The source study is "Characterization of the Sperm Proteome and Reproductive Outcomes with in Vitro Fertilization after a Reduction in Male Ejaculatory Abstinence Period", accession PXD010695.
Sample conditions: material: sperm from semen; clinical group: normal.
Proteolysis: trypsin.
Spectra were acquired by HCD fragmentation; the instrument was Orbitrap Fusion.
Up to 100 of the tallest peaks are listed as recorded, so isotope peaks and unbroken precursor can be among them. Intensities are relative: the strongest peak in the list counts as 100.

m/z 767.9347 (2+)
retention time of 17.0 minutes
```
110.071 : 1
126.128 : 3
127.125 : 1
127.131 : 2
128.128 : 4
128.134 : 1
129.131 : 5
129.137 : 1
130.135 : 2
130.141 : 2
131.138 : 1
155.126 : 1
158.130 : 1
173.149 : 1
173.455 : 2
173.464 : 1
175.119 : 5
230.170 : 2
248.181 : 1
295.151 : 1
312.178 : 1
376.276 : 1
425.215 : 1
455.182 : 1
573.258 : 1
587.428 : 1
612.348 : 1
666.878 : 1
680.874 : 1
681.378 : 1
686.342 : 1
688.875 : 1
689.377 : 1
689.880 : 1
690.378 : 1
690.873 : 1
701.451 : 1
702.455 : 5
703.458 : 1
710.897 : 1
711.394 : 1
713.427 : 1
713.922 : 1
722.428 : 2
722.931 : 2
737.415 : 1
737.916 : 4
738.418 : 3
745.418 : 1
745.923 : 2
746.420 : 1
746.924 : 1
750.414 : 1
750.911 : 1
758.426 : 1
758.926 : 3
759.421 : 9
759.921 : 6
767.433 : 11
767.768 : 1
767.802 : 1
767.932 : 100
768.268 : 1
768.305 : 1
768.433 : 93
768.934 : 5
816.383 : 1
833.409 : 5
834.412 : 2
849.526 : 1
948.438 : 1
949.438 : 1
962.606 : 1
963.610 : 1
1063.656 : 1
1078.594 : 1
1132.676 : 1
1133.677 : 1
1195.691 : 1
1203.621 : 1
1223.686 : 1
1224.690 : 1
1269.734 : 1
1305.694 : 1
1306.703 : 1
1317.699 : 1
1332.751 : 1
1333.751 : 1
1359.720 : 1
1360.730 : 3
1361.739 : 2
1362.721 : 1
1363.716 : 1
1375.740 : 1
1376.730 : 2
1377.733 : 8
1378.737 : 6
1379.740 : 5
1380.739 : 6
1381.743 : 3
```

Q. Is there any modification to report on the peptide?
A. Yes. Modification entry: a TMT 6/10/11-plex tag on the N-terminus, a TMT 6/10/11-plex tag on K1 and carbamidomethylation on C6.

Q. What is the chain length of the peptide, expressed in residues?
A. It has 8 residues.

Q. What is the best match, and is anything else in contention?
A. [TMT6plex]-K[TMT6plex]DFLTC[Carbamidomethyl]HR [99%]

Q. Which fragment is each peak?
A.
767.93,p^2+
768.43,p^2+ isotope
759.42,p-NH3^2+
759.92,p-NH3^2+ isotope
833.41,y6
129.13,reporter ion
702.46,b2
175.12,y1
768.93,p^2+ 2nd isotope
128.13,reporter ion
126.13,reporter ion
758.93,p-H2O^2+
130.14,reporter ion
230.17,whole tag
834.41,y6 isotope
130.14,reporter ion
127.13,reporter ion
680.87,b7^2+
948.44,y7
128.13,reporter ion
131.14,reporter ion
703.46,b2 isotope
129.14,reporter ion
587.43,b1
127.13,reporter ion
312.18,y2
1223.69,b6
962.61,b4
849.53,b3
1063.66,b5
949.44,y7 isotope
110.07,imm. H
573.26,y4
612.35,b6^2+
1224.69,b6 isotope
1195.69,a6
681.38,b7^2+ isotope
686.34,y5
963.61,b4 isotope
455.18,y3-NH3
295.15,y2-NH3
816.38,y6-NH3

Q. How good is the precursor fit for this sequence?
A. m/z (calc) = 767.9319; error = +3.7 ppm.